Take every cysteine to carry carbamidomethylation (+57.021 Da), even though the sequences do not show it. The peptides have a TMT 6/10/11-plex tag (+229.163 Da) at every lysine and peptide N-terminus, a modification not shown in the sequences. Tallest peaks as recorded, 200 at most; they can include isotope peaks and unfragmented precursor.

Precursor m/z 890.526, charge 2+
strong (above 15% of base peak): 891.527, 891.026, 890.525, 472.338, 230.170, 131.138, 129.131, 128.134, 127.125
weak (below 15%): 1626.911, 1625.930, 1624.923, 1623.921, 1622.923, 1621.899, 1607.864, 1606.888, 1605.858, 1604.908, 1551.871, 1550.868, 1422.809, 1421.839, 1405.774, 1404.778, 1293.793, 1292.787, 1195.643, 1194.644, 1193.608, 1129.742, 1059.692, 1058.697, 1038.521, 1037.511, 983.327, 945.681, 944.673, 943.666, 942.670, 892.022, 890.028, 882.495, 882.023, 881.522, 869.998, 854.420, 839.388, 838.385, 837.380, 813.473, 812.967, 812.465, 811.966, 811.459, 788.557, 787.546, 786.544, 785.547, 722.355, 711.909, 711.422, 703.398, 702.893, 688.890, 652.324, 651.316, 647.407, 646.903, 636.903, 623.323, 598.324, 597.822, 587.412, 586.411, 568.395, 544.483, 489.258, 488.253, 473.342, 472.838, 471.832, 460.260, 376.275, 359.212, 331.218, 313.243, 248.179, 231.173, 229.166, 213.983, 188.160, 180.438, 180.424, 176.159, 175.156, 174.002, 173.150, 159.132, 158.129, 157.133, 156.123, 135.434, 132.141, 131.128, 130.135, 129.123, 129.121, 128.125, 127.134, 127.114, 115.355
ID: EEYADKPLK (0.99)
Modifications: only the fixed ones; Elemental formula: C73[13C]12H137N14[15N]3O23; Calculated monoisotopic mass: 1779.0387 Da; Bonds covered: 7 of 8; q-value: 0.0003; Protein match: Adenosylhomocysteinase (ahcY, A0A3T1CI83); Residues: 37-45; Taxon: Qipengyuania flava; Observed mass: 1779.037 Da; Residues whose order the peaks leave open: P7-L8
Peaks accounted for: 127.125 is tag reporter, 127.134 is tag reporter, 128.125 is tag reporter, 128.134 is tag reporter, 129.131 is tag reporter, 130.135 is tag reporter, 131.138 is tag reporter, 132.141 is tag reporter iso1, 230.170 is intact tag, 231.173 is intact tag iso1, 331.218 is a1, 359.212 is b1, 376.275 is y1, 460.260 is a2, 472.338 is y4++, 472.838 is y4++ iso1, 473.342 is y4++ iso2, 488.253 is b2, 489.258 is b2 iso1, 586.411 is y3, 587.412 is y3 iso1, 597.822 is b6++, 598.324 is b6++ iso1, 623.323 is a3, 646.903 is y7++, 647.407 is y7++ iso1, 651.316 is b3, 652.324 is b3 iso1, 702.893 is b8++, 703.398 is b8++ iso1, 711.422 is y8++, 722.355 is b4, 837.380 is b5, 838.385 is b5 iso1, 839.388 is b5 iso2, 881.522 is p-H2O++, 882.023 is p-H2O++ iso1, 890.525 is p++, 891.026 is p++ iso1, 891.527 is p++ iso2, 892.022 is p++ iso3, 943.666 is y4, 944.673 is y4 iso1, 945.681 is y4 iso2, 1058.697 is y5, 1059.692 is y5 iso1, 1129.742 is y6, 1194.644 is b6, 1195.643 is b6 iso1, 1292.787 is y7, 1404.778 is b8, 1405.774 is b8 iso1, 1421.839 is y8

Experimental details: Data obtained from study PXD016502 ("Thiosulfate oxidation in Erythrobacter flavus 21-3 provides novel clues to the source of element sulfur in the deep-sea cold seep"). Taxon: Qipengyuania flava. Experimental condition: strain: 21-3; genome: CP032228; material: cells; genotype: wild type; medium: 2216E marine broth in artificial seawater. Protease: trypsin. Setup: Q Exactive Plus, HCD.